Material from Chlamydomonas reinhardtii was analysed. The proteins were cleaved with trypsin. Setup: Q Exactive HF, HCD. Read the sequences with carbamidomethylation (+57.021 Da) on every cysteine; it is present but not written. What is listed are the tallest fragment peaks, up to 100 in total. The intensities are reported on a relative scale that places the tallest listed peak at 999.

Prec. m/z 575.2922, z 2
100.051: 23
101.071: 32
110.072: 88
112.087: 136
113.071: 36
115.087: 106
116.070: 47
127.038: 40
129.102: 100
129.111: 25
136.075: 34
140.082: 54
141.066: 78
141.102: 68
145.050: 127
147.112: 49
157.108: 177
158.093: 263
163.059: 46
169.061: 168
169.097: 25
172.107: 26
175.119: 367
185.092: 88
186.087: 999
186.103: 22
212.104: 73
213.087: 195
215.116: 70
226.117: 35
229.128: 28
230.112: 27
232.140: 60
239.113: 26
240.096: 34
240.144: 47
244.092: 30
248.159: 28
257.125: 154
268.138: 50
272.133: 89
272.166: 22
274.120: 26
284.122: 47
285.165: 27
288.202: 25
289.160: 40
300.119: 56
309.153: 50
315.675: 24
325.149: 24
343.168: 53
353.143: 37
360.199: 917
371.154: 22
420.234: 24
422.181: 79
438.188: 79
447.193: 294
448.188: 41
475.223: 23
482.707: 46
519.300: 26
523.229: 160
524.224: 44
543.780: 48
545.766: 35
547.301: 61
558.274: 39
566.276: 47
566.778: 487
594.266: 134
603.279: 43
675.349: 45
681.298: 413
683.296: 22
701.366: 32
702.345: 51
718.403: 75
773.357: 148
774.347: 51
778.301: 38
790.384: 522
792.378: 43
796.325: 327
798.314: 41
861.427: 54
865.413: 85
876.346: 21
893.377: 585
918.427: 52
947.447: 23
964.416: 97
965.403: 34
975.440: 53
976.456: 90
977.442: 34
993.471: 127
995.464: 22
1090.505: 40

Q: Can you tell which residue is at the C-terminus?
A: R, arginine.

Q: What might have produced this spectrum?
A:
- RQYVQDAGGR - confident, 99%

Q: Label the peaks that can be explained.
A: 101.07 is imm Q | 112.09 is imm R-NH3 | 129.11 is a1 | 136.08 is imm Y | 157.11 is y1-H2O | 158.09 is y1-NH3 | 175.12 is y1 | 186.09 is int AGG | 215.12 is y2-NH3 | 232.14 is y2 | 244.09 is int DAG | 268.14 is b2-NH3 | 272.13 is y3-NH3 | 285.17 is b2 | 289.16 is y3 | 343.17 is y4-NH3 | 360.20 is y4 | 420.23 is a3 | 475.22 is y5 | 519.30 is a4 | 547.30 is b4 | 566.28 is precursor-H2O²⁺ | 566.78 is precursor-NH3²⁺ | 603.28 is y6 | 675.35 is b5 | 702.35 is y7 | 773.36 is b6-NH3 | 790.38 is b6 | 861.43 is b7 | 865.41 is y8 | 918.43 is b8 | 976.46 is y9-NH3 | 993.47 is y9